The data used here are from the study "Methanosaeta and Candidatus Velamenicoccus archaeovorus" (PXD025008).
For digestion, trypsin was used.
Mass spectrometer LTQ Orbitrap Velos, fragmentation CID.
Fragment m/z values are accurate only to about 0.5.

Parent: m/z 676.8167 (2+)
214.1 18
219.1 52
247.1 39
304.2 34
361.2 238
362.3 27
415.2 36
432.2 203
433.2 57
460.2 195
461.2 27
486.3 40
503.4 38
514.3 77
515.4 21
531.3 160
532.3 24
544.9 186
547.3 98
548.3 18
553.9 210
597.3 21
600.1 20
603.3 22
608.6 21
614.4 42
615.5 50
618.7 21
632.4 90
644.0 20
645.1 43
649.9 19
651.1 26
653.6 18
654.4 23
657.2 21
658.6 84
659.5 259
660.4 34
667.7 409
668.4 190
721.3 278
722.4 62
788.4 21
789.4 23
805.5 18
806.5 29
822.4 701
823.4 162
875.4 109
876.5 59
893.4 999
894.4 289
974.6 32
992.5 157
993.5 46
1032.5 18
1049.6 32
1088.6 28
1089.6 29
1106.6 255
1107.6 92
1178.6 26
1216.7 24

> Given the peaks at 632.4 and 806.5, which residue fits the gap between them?
The gap amounts to 174.1; the matching residue is cysteine (C) with propionamide at residue mass 174.0.

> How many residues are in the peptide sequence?
Peptide length = 11 residues.

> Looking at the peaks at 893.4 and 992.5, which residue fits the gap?
Here the gap is 99.1, a match for valine (V) with its residue mass of 99.1.

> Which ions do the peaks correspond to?
b2 = 247.1, y2 = 304.2, b3 or y5(2+) = 361.2, y3-H2O = 415.2, a4 = 432.2, y3 = 433.2, b4 = 460.2, b4 M+1 = 461.2, a5 = 503.4, b5-NH3 = 514.3, b5-NH3 M+1 = 515.4, b5 = 531.3, b5 M+1 = 532.3, y9-H2O(2+) = 544.9, y4 = 547.3, y4 M+1 = 548.3, y9(2+) = 553.9, y10(2+) = 603.3, b6-H2O = 614.4, b6-NH3 = 615.5, b6 = 632.4, precursor-H2O(2+) = 667.7, y5 = 721.3, y5 M+1 = 722.4, b7-H2O = 788.4, b7-NH3 = 789.4, b7 = 806.5, y6 = 822.4, y6 M+1 = 823.4, y7-H2O = 875.4, y7-H2O M+1 = 876.5, y7 = 893.4, y7 M+1 = 894.4, y8-H2O = 974.6, y8 = 992.5, y8 M+1 = 993.5, b9-NH3 = 1032.5, b9 = 1049.6, y9-H2O = 1088.6, y9 = 1106.6, y9 M+1 = 1107.6, b10 = 1178.6

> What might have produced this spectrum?
FVNVATC[Propionamide]NEER
Est. probability: 99%